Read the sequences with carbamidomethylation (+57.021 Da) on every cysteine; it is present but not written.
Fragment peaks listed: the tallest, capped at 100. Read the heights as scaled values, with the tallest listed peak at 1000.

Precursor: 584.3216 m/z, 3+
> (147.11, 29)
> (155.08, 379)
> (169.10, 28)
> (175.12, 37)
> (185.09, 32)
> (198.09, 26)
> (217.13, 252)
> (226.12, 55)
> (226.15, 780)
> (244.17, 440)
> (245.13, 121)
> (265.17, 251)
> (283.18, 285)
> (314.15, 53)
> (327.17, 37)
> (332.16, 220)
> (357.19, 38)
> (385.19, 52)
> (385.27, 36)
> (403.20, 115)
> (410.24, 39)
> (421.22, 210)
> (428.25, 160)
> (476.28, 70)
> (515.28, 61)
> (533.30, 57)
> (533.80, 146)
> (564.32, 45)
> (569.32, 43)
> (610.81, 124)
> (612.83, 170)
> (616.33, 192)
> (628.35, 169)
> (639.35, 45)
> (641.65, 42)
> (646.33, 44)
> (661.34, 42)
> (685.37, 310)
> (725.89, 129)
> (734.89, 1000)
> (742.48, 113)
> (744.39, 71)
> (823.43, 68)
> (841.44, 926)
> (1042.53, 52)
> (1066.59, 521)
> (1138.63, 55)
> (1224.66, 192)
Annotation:
147.11  y1 +K
244.17  y2 +P
428.25  y4 +PS
515.28  y5 +S
616.33  y6 +T
744.39  y7 +Q
841.44  y8 +P
421.22  y8²⁺
1066.59  y10 +PK
533.80  y10²⁺
569.32  y11²⁺ +A
1224.66  y12 +S
612.83  y12²⁺
734.89  y14²⁺ +PF
155.08  b2 +GP
283.18  b3 +K
685.37  b7
226.15  y2-H2O
410.24  y4-H2O
823.43  y8-H2O
725.89  y14-H2O²⁺
265.17  b3-H2O
169.10  internal-AP
185.09  internal-SP
217.13  internal-PF-CO
226.12  internal-PQ
245.13  internal-PF
314.15  internal-PFS-H2O
327.17  internal-PQT
332.16  internal-PFS
403.20  internal-PFSA
628.35  internal-PKPFSA
Matches:
#1 GPKPFSAPKPQTSPSPK	0.99
Precursor error: +0.9 ppm | Explained intensity: 89% | Bond coverage: 12 of 16 | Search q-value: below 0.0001 | From protein: Adenylyl cyclase-associated protein 1 (Cap1, P40124) | Residues: 295-311 | Species: Mus musculus | Measured neutral mass: 1749.943 Da | Residues whose order the peaks leave open: G1-P2, P4-F5, P8-K9, P14-S15

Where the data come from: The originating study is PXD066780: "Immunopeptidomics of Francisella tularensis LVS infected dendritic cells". The study identifies MHC class II peptides from Francisella tularensis presented by mouse bone marrow-derived dendritic cells infected with the LVS strain or its dsbA deletion mutant, with lipopolysaccharide-stimulated uninfected cells as controls. It also compares the proteomes of in vitro cultured LVS and LVS dsbA mutant bacteria by label-free quantitation. Prep note: protease digestion skipped. The instrument was Q Exactive.